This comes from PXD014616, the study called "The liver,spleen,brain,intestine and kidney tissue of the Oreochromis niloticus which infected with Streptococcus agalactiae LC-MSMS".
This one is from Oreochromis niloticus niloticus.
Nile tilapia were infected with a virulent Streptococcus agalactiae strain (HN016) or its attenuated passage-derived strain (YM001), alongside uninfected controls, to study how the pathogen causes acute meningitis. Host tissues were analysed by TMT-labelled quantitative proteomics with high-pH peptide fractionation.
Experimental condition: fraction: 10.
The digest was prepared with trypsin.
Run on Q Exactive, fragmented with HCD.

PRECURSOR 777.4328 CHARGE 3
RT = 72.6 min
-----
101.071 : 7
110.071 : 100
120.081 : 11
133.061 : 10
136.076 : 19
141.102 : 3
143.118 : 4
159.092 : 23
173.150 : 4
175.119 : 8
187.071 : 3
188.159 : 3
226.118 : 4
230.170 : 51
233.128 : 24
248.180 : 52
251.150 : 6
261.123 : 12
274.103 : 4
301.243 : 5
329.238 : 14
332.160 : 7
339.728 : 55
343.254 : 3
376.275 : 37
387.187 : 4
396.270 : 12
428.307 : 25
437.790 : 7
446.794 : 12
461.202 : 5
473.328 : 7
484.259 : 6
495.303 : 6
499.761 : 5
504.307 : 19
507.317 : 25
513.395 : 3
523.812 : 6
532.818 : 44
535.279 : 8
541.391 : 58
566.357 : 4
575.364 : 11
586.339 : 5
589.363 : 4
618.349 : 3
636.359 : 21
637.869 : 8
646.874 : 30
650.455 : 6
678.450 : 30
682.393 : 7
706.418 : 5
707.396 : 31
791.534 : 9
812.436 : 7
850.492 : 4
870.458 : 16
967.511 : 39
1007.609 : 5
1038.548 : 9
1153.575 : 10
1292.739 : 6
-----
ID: (tmt)-VVIHLTDGIDAPYAEMK(tmt)
Match confidence: very strong
Close rivals: none
Calculated monoisotopic mass: 2329.2757 Da; Precursor mass error: +0.4 ppm; Share of listed intensity explained: 81%; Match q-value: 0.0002; Source protein: Collagen type VI alpha 3 chain (COL6A3, A0A669BIT2); Location: 1966-1982; Species: Oreochromis niloticus; Precursor neutral mass: 2329.277 Da
Assignments:
-----
101.071 : 7 "?"
110.071 : 100 "Imm-H"
120.081 : 11 "?"
133.061 : 10 "?"
136.076 : 19 "Imm-Y"
141.102 : 3 "?"
143.118 : 4 "?"
159.092 : 23 "?"
173.150 : 4 "?"
175.119 : 8 "?"
187.071 : 3 "DA internal"
188.159 : 3 "?"
226.118 : 4 "?"
230.170 : 51 "intact tag"
233.128 : 24 "PY-CO internal"
248.180 : 52 "?"
251.150 : 6 "IH internal"
261.123 : 12 "PY internal"
274.103 : 4 "TDG internal"
301.243 : 5 "a1+"
329.238 : 14 "b1+"
332.160 : 7 "APY internal"
339.728 : 55 "b4++"
343.254 : 3 "?"
376.275 : 37 "y1+"
387.187 : 4 "LTDG internal"
396.270 : 12 "b5++"
428.307 : 25 "b2+"
437.790 : 7 "b6-H2O++"
446.794 : 12 "b6++"
461.202 : 5 "PYAE internal"
473.328 : 7 "?"
484.259 : 6 "y6++"
495.303 : 6 "b7-H2O++"
499.761 : 5 "?"
504.307 : 19 "b7++"
507.317 : 25 "y2+"
513.395 : 3 "a3+"
523.812 : 6 "b8-H2O++"
532.818 : 44 "b8++"
535.279 : 8 "?"
541.391 : 58 "b3+"
566.357 : 4 "?"
575.364 : 11 "?"
586.339 : 5 "?"
589.363 : 4 "b9++"
618.349 : 3 "y3-H2O+"
636.359 : 21 "y3+"
637.869 : 8 "b10-H2O++"
646.874 : 30 "b10++"
650.455 : 6 "a4+"
678.450 : 30 "b4+"
682.393 : 7 "b11++"
706.418 : 5 "?"
707.396 : 31 "y4+"
791.534 : 9 "b5+"
812.436 : 7 "?"
850.492 : 4 "?"
870.458 : 16 "y5+"
967.511 : 39 "y6+"
1007.609 : 5 "b7+"
1038.548 : 9 "y7+"
1153.575 : 10 "y8+"
1292.739 : 6 "b10+"
-----